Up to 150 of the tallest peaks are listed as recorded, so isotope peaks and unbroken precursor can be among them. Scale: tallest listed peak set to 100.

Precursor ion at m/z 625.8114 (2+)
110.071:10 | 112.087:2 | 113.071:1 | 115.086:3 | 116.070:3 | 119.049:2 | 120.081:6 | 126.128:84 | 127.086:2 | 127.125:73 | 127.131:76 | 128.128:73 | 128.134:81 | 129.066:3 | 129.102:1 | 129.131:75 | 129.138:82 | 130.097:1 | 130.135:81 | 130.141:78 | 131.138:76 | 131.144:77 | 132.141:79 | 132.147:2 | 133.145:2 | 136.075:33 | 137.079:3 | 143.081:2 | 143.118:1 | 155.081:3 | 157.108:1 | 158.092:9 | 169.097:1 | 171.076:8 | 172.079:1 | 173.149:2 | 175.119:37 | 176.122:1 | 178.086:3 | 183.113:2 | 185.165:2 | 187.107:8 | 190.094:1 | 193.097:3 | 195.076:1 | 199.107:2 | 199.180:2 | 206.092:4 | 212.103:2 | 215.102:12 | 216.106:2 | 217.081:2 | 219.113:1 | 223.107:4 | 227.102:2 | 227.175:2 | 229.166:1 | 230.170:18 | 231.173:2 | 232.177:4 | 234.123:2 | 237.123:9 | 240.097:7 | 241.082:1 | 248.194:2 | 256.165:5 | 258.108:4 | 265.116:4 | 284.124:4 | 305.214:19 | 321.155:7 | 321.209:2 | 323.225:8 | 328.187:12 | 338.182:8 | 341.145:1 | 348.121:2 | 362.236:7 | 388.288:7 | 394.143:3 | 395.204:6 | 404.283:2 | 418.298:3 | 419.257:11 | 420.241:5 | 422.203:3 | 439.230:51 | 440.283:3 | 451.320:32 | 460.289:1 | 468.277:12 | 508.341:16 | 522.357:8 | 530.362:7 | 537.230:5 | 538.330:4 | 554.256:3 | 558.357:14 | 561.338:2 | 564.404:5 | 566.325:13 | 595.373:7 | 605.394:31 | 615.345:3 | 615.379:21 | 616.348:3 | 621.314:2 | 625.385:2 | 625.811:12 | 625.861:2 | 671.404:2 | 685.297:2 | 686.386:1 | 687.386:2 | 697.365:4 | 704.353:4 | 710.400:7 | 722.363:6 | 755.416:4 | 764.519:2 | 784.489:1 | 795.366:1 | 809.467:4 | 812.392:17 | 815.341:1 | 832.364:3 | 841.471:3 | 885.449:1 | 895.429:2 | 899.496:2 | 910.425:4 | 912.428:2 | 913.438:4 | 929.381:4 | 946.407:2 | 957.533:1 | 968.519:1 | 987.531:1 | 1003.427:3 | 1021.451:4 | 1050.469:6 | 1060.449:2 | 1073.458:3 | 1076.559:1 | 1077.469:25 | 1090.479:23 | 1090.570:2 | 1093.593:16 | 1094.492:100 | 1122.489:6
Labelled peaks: [(112.087, "immonium R-NH3"), (120.081, "immonium F"), (126.128, "reporter ion"), (127.125, "reporter ion"), (127.131, "reporter ion"), (128.128, "reporter ion"), (128.134, "reporter ion"), (129.131, "reporter ion"), (129.138, "reporter ion"), (130.135, "reporter ion"), (130.141, "reporter ion"), (131.138, "reporter ion"), (131.144, "reporter ion"), (132.141, "reporter ion"), (132.147, "reporter ion"), (133.145, "reporter ion"), (136.075, "immonium Y"), (137.079, "immonium Y isotope"), (157.108, "y1-H2O"), (158.092, "y1-NH3"), (175.119, "y1"), (176.122, "y1 isotope"), (305.214, "intact tag"), (321.155, "y2-NH3"), (338.182, "y2"), (348.121, "int(MDT)"), (394.143, "int(FMD)"), (419.257, "b1"), (422.203, "y3-NH3"), (439.230, "y3"), (537.230, "y4-NH3"), (538.330, "a2"), (554.256, "y4"), (566.325, "b2"), (625.811, "prec++"), (685.297, "y5"), (697.365, "b3"), (795.366, "b4-NH3"), (812.392, "b4"), (815.341, "y6-NH3"), (832.364, "y6"), (885.449, "a5"), (895.429, "b5-H2O"), (913.438, "b5")]
Peptide matches:
1) (+304.21)-NFMDTYR, 99%
Elemental formula: C49[13C]7H84N12[15N]2O16S
Error: -0.3 ppm
Share of listed intensity explained: 66%
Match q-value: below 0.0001
Protein: Sterol O-acyltransferase 1 (Soat1, Q61263)
Residues: 22-28
Measured neutral mass: 1249.608 Da

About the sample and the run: Sample: Mus musculus. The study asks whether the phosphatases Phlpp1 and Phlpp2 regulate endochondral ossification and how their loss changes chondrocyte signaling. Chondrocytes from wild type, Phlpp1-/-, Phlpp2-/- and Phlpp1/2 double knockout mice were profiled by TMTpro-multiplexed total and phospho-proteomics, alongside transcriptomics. Sample conditions: material: chondrocytes; extract: total protein (unenriched); fraction: 05. The enzyme used for digestion was trypsin. Run on Orbitrap Fusion Lumos.